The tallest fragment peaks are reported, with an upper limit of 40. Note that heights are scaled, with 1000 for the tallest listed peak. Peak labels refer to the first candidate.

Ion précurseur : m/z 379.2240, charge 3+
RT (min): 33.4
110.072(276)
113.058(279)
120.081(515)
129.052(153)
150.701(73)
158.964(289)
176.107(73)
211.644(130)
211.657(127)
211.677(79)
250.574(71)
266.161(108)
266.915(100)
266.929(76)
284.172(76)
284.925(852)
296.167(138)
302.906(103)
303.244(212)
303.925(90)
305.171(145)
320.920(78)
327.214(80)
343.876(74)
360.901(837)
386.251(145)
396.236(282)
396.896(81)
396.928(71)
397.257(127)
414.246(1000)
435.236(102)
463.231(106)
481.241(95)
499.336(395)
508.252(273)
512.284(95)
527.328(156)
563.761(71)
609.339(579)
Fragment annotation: {"b4": 414.246, "y5": 609.339, "a5": 499.336, "b4-H2O": 396.236, "imm(H)": 110.072, "b5": 527.328, "y5++": 305.171, "a4": 386.251, "y5-H2O++": 296.167, "y3": 397.257, "y2-H2O": 266.161, "int. PDIH": 463.231, "y4": 512.284, "b3": 327.214, "y2": 284.172}
Putative peptide: RGISLPDIHK
Confidence in the match: confident, 99%
Competing matches: none in contention
Modifications: none; Theoretical neutral mass: 1134.6509 Da; Matched intensity: 43%; From protein: Large ribosomal subunit protein bL9 (rplI, P42352); Precursor neutral mass: 1134.650 Da; Residues the ladder does not order: R1-I3, H9-K10

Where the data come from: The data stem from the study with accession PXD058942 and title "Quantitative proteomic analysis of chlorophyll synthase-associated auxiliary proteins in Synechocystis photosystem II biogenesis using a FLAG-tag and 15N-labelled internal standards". The material is from Synechocystis sp. PCC 6803. Conditions of this sample: strain: FLAG-ChlG/ΔchlG/ΔhliC; genotype: FLAG-tagged ChlG, chlG deletion, hliC knockout; material: thylakoid membranes; treatment: high light (300 µmol photons m-2 s-1); time: 2 h high light; medium: BG11; extract: anti-FLAG pulldown of FLAG-ChlG complexes. Proteins were proteolysed with trypsin. The instrument was Q Exactive HF.